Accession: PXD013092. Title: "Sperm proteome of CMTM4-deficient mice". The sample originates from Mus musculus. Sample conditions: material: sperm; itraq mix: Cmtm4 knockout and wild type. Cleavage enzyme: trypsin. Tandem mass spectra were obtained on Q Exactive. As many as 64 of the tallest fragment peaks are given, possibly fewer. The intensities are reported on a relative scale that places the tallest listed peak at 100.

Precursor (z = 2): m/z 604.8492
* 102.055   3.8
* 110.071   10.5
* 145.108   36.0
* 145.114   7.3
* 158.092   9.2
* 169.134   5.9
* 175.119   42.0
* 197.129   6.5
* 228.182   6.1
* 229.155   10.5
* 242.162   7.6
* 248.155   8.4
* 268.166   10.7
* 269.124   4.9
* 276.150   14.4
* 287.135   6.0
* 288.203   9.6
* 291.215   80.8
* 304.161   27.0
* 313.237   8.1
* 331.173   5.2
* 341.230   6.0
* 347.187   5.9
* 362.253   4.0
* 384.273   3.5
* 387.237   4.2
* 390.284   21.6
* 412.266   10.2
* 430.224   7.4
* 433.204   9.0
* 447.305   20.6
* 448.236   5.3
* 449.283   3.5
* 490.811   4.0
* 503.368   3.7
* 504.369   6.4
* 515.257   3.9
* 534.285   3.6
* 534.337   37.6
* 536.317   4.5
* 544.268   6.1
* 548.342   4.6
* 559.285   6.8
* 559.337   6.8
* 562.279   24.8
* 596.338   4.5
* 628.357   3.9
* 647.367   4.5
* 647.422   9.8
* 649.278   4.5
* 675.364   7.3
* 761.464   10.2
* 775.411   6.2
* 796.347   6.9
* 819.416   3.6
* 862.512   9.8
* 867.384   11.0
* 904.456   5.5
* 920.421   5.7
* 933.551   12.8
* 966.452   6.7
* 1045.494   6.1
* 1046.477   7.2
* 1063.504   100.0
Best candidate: (itraq4)-MATNISGVK(itraq4)
Confidence: confident
Modified residues: an iTRAQ 4-plex tag on the N-terminus and an iTRAQ 4-plex tag on K9; Formula: C46[13C]6H93N13[15N]2O15S; Precursor error: +0.0 ppm; Bond coverage: 8 of 8; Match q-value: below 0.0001; From protein: Golgi-associated RAB2 interactor protein 2 (Garin2, D3YV92); Position in protein: 288-296; Precursor neutral mass: 1207.684 Da
Interpreted peaks: {"y1": 291.215, "y4": 534.337, "intact tag": 145.108, "b4": 562.279, "y2": 390.284, "y3": 447.305, "b1": 276.150, "y8": 933.551, "y6": 761.464, "y5": 647.422, "y7": 862.512, "a1": 248.155, "b3-H2O": 430.224, "b5": 675.364, "b4-H2O": 544.268, "internal-ATN": 287.135, "b2": 347.187, "b3": 448.236, "internal-ATN-H2O": 269.124, "precursor-NH3++": 596.338, "a5": 647.367, "b7": 819.416, "a4": 534.285}